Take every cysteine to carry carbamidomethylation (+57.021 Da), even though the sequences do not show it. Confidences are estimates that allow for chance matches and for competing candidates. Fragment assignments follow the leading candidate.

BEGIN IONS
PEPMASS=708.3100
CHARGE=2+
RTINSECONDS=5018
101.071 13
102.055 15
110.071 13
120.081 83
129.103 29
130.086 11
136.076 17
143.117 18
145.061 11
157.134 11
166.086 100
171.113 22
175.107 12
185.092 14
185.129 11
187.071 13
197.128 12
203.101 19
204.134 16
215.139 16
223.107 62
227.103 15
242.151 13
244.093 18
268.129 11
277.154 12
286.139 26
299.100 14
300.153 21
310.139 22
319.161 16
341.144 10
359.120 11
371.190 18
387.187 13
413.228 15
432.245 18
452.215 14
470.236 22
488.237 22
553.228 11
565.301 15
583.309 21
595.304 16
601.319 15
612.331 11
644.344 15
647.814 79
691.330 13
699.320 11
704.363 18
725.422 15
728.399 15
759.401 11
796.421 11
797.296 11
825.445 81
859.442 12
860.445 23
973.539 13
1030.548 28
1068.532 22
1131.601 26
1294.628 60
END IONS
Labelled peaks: 102.055 [Imm-E], 120.081 [Imm-F], 166.086 [y1], 175.107 [a2], 185.092 [b2-H2O], 203.101 [b2], 223.107 [y2], 244.093 [internal-DAG], 286.139 [b3-H2O], 310.139 [y3], 359.120 [internal-DAGD], 387.187 [b4-H2O], 488.237 [b5-H2O], 553.228 [y6], 601.319 [b6-H2O], 797.296 [y8]
Best hit: TTTTTIEDAGDSGF
How sure: 90%
Mods: none; Theoretical neutral mass: 1414.6100 Da; Precursor error: -3.2 ppm; Explained intensity: 33%; Backbone bonds with an ion: 6 of 13; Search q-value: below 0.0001; Precursor neutral mass: 1414.605 Da

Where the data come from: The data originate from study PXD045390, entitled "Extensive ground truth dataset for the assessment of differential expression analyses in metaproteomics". The enzyme used for digestion was trypsin. Acquisition: HCD on Orbitrap Exploris 480.